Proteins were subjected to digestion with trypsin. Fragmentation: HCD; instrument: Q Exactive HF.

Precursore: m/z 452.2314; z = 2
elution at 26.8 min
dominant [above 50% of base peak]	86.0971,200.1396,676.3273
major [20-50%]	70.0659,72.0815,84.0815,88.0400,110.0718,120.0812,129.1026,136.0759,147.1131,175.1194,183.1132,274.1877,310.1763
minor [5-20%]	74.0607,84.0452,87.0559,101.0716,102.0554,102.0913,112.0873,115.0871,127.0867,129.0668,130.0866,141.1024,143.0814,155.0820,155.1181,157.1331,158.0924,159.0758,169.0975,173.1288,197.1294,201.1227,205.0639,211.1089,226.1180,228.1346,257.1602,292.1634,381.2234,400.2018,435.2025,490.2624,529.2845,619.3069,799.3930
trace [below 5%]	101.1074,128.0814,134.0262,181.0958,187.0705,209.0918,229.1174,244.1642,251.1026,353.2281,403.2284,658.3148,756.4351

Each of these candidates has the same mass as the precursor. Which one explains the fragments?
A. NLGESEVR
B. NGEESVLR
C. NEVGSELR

Option A: NLGESEVR.

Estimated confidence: almost certain, 99%
Assigned peaks:
200.14,a2
86.10,Imm-L/I
676.33,y6
175.12,y1
274.19,y2
72.08,Imm-V
228.13,b2
490.26,y4
87.06,a1
84.05,Imm-E-H2O
102.06,Imm-E
112.09,Imm-R-NH3
158.09,y1-NH3
619.31,y5
211.11,b2-NH3
201.12,internal EV-CO
257.16,a3
159.08,internal GE-CO
229.12,internal EV
658.31,y6-H2O
403.23,y3
187.07,internal GE